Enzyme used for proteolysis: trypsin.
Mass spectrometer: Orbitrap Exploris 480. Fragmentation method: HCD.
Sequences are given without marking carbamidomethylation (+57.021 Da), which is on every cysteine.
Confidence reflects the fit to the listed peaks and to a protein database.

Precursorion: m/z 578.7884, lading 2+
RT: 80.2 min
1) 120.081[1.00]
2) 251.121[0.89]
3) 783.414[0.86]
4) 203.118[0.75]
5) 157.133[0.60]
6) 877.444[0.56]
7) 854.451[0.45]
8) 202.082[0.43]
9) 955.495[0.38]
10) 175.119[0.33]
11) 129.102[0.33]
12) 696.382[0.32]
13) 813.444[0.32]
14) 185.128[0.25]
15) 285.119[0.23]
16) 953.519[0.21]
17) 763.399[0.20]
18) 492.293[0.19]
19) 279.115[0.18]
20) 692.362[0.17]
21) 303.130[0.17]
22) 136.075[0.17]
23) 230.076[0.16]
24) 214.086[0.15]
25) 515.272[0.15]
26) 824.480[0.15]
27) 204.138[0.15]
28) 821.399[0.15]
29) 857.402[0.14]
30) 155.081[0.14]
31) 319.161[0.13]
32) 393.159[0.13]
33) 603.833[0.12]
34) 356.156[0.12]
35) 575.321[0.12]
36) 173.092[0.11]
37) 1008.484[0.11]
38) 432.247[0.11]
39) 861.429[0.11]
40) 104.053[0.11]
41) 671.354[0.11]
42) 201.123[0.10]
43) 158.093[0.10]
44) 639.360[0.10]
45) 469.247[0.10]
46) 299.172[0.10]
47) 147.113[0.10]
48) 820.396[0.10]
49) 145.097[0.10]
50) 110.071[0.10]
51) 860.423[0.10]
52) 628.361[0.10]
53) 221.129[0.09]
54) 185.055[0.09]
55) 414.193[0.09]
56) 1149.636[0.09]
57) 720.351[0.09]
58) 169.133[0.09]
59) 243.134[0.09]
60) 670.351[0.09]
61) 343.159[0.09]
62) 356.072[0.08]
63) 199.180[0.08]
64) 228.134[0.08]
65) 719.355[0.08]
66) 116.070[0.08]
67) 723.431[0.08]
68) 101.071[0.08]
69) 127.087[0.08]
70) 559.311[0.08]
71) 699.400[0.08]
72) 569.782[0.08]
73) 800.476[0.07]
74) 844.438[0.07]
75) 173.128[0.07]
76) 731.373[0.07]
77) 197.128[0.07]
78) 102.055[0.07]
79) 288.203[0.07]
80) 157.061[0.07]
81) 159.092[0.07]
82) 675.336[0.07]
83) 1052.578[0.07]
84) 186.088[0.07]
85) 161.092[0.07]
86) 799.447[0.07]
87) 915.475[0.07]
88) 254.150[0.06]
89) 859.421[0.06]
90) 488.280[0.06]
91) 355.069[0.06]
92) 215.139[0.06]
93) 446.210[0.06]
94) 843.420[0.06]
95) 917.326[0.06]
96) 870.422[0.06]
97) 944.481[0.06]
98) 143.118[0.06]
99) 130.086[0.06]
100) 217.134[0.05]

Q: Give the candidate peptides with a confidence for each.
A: SNTASGFGFLR (prob. 99%)

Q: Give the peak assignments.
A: 120.081 immonium F | 783.414 y7+ | 854.451 y8+ | 202.082 b2+ | 955.495 y9+ | 175.119 y1+ | 696.382 y6+ | 285.119 b3-H2O+ | 492.293 y4+ | 303.130 b3+ | 356.156 b4-H2O+ | 158.093 y1-NH3+ | 639.360 y5+ | 469.247 y9-H2O++ | 185.055 b2-NH3+ | 569.782 precursor-H2O++ | 288.203 y2+
Probably co-isolated: FMNAIM[+15.9949]LDGK [z=2] - 147.113 y1+ | 279.115 b2+ | 319.161 y3+ | 393.159 b3+ | 432.247 y4+ | 692.362 y6+ | 763.399 y7+ | 877.444 y8+ | 1008.484 y9+